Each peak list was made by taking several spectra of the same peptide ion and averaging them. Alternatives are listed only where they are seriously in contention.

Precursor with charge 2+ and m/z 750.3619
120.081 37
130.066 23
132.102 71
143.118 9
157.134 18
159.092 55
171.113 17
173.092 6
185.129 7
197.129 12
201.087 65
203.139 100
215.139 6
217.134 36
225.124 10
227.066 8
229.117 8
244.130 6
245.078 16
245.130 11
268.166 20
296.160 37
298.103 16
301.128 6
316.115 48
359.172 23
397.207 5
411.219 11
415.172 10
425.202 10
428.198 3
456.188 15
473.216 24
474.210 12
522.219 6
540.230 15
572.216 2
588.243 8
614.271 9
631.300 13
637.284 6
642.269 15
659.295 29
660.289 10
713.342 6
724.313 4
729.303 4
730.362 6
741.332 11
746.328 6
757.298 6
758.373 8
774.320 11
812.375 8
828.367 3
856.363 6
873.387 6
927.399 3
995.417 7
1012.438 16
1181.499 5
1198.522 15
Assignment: Q(pyro)LAEDPFNNWVAL [99%]
Modifications: cyclisation to pyroglutamate on Q1
Formula: C70H98N16O21
Share of listed intensity explained: 79%
Bond coverage: 9 of 12
From protein: Small ribosomal subunit protein bS1 (rpsA, P0AG67)
Marked peaks: immonium F = 120.081 | y1 = 132.102 | int(VA-CO) = 143.118 | immonium W = 159.092 | int(VA) = 171.113 | int(AE-CO) = 173.092 | y2-H2O = 185.129 | a2 = 197.129 | int(AE) = 201.087 | y2 = 203.139 | int(PF-CO) = 217.134 | b2 = 225.124 | int(ED-H2O) = 227.066 | int(ED) = 245.078 | int(PF) = 245.130 | a3 = 268.166 | b3 = 296.160 | int(AED-H2O) = 298.103 | int(NW) = 301.128 | int(AED) = 316.115 | int(PFN) = 359.172 | a4 = 397.207 | int(NNW) = 415.172 | b4 = 425.202 | int(PFNN) = 473.216 | int(PFNN) iso1 = 474.210 | b5-H2O = 522.219 | b5 = 540.230 | b6 = 637.284 | int(PFNNW) = 659.295 | int(PFNNW) iso1 = 660.289 | int(PFNNWV) = 758.373 | b9-NH3 = 995.417 | b9 = 1012.438 | b10-NH3 = 1181.499 | b10 = 1198.522

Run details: Derived from Escherichia coli. Peptides were fragmented with HCD.